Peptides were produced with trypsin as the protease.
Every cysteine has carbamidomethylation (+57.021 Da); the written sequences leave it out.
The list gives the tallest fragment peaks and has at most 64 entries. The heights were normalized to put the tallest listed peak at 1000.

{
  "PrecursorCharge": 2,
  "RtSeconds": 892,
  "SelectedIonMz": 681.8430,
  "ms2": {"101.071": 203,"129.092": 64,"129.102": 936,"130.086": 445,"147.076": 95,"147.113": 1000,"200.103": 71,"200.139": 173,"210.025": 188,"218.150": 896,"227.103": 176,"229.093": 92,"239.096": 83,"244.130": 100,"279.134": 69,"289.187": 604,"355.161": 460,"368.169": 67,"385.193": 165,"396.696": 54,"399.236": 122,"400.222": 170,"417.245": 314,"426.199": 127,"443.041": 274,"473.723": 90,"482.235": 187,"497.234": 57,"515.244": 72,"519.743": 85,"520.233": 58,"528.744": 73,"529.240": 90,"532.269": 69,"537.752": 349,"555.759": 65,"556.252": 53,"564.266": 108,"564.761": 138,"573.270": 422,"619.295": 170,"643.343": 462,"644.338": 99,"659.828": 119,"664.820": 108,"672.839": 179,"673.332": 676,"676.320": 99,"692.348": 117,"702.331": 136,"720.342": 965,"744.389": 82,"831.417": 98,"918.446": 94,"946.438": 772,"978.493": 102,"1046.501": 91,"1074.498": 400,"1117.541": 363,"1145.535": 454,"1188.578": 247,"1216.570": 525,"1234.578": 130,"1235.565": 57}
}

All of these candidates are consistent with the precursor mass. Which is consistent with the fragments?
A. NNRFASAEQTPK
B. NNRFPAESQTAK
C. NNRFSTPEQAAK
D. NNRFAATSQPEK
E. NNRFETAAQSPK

Option C, NNRFSTPEQAAK.

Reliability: very high, 99%
Annotation: 101.071 (Imm-Q), 129.102 (y1-H2O), 130.086 (y1-NH3), 147.113 (y1), 200.103 (internal-QA), 200.139 (y2-H2O), 218.150 (y2), 227.103 (internal-PE), 229.093 (b2), 289.187 (y3), 355.161 (internal-PEQ), 368.169 (b3-NH3), 385.193 (b3), 399.236 (y4-H2O), 400.222 (y4-NH3), 417.245 (y4), 426.199 (internal-PEQA), 473.723 (b8++), 497.234 (internal-PEQAA), 528.744 (b9-H2O++), 529.240 (b9-NH3++), 537.752 (b9++), 564.266 (b10-H2O++), 564.761 (b10-NH3++), 573.270 (b10++), 619.295 (b5), 643.343 (y6), 672.839 (precursor-H2O++), 673.332 (precursor-NH3++), 692.348 (a6), 702.331 (b6-H2O), 720.342 (b6), 744.389 (y7), 831.417 (y8), 918.446 (a8), 946.438 (b8), 978.493 (y9), 1046.501 (a9), 1074.498 (b9), 1117.541 (a10), 1145.535 (b10), 1188.578 (a11), 1216.570 (b11)